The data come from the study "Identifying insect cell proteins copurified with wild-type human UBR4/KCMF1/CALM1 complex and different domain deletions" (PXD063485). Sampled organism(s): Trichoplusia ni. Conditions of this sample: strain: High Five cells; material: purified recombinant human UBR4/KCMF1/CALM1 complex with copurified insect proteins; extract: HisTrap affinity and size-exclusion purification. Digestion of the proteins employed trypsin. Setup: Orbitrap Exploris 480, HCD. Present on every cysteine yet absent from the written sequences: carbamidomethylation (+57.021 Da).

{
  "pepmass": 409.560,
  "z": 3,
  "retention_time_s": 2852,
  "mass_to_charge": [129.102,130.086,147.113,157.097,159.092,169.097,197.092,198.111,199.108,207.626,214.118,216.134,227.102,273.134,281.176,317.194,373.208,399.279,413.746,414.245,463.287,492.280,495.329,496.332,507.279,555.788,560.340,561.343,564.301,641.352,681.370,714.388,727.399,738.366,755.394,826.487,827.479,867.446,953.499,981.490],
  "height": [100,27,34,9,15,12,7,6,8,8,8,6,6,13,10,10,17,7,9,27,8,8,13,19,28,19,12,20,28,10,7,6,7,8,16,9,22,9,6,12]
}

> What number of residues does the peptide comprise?
The peptide has 10 residues.

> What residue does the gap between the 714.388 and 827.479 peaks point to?
The observed gap, 113.091, agrees with the residue mass of leucine or isoleucine (L/I), 113.084.

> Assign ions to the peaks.
y1 +K 147.113
y3 +PE 373.208
y6 +RNA 714.388
y7 +L 827.479
y7²⁺ 414.245
y8²⁺ +W 507.279
y9²⁺ +N 564.301
b2 +VN 214.118
y1-H2O 129.102
y1-NH3 130.086
y9-NH3²⁺ 555.788
b2-NH3 197.092
imm. W 159.092

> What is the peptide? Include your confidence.
VNWLRNAPEK, 99%